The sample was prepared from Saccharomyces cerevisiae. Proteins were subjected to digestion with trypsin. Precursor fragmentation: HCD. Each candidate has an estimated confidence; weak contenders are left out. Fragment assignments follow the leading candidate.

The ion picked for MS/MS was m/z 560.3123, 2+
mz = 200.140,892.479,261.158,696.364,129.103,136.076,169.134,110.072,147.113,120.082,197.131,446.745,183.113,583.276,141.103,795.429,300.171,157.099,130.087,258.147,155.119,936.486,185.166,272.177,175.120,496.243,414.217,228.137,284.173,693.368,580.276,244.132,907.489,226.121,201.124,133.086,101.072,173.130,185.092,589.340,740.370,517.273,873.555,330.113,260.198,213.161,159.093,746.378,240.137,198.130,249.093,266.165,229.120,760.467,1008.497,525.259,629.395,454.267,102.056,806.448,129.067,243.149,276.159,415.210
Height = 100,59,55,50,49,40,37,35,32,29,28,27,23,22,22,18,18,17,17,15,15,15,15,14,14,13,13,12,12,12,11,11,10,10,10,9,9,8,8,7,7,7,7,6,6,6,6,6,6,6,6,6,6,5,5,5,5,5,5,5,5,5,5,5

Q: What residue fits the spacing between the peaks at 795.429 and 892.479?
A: The match is proline (P): gap 97.050, residue mass 97.053.

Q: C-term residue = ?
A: Residue: lysine (K).

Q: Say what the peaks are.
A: 200.140 = a2, 892.479 = y8, 696.364 = y6, 129.103 = y1-H2O, 136.076 = immonium Y, 147.113 = y1, 446.745 = y8^2+, 583.276 = y5, 795.429 = y7, 130.087 = y1-NH3, 258.147 = y2-H2O, 496.243 = y4, 228.137 = b2, 454.267 = internal PVLSG, 102.056 = immonium E, 276.159 = y2

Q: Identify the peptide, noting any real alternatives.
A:
1) NLPVLSGYEK	very likely, 90%